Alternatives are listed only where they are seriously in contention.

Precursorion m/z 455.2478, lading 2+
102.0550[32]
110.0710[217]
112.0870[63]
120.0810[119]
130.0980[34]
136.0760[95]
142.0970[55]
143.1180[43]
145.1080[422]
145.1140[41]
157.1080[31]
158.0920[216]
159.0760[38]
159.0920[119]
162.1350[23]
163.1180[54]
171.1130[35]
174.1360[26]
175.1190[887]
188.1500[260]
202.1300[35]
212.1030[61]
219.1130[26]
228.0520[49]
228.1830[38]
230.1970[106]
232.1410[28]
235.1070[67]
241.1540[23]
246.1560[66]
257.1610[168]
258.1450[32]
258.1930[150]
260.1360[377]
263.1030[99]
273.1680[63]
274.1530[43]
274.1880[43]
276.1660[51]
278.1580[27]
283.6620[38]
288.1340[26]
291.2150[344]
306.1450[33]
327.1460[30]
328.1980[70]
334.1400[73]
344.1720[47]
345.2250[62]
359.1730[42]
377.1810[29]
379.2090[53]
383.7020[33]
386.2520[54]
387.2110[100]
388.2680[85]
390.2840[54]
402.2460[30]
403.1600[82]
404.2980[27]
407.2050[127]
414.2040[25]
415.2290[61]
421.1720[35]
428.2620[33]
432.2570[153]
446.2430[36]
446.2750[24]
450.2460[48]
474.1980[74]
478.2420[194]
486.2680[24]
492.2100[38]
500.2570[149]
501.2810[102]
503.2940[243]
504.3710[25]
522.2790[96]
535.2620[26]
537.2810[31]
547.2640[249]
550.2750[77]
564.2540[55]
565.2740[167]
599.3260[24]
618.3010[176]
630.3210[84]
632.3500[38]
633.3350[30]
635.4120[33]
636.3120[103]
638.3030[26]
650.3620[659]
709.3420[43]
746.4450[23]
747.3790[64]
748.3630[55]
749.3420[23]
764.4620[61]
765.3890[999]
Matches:
#1 [iTRAQ4plex]-DFASLGR (prob. 60%)
#2 [iTRAQ4plex]-DAFSLGR (prob. 15%)
Observed mass: 908.481 Da
Fragment annotation (top candidate):
mz,ion
175.1190,y1
232.1410,y2
345.2250,y3
432.2570,y4
503.2940,y5
650.3620,y6
260.1360,b1
407.2050,b2
478.2420,b3
565.2740,b4
157.1080,y1-H2O
158.0920,y1-NH3
328.1980,y3-NH3
415.2290,y4-NH3
486.2680,y5-NH3
632.3500,y6-H2O
633.3350,y6-NH3
547.2640,b4-H2O
379.2090,a2
450.2460,a3
537.2810,a4
446.2430,precursor-H2O^2+
258.1450,internal SLG
288.1340,internal FAS-H2O
306.1450,internal FAS
112.0870,Imm-R-NH3
120.0810,Imm-F
145.1080,tag ion

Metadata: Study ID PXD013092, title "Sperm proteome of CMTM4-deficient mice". Species of origin: Mus musculus. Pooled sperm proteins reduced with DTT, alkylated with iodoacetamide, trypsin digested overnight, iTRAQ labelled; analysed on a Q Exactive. The digestion used trypsin. The instrument in this experiment was Q Exactive.